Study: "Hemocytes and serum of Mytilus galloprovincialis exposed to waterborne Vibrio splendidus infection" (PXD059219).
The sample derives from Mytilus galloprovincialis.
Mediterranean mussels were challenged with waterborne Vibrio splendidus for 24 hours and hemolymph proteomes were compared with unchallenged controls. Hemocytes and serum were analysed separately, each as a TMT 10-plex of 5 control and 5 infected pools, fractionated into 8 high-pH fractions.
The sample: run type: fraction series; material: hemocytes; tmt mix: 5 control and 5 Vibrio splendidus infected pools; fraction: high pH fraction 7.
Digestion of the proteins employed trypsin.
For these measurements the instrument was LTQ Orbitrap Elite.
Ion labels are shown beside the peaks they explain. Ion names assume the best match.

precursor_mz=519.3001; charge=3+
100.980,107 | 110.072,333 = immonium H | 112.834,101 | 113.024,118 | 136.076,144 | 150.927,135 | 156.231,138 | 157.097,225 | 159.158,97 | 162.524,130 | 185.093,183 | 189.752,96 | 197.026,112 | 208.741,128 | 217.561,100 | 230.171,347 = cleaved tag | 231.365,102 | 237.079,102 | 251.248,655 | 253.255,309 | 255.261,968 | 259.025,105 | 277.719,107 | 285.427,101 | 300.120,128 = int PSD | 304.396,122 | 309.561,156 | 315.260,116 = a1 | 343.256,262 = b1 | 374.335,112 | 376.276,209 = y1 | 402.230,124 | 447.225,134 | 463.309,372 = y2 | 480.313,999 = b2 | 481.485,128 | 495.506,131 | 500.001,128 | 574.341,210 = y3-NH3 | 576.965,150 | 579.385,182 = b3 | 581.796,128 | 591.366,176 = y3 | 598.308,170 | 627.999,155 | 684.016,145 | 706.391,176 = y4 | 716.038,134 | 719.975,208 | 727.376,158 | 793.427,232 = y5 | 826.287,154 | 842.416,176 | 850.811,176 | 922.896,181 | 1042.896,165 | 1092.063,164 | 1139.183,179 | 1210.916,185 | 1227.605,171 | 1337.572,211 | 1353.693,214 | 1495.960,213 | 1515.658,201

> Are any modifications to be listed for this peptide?
Yes (a TMT 6/10/11-plex tag on the N-terminus and a TMT 6/10/11-plex tag on K10).

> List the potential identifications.
[+229.1629]-LHVSPSDQSK[+229.1629] 99%

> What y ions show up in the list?
y1, y2, y3, y4 and y5.

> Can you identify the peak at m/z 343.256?
Assignment for m/z 343.256: b1, i.e. the first residue (L), charge 1+.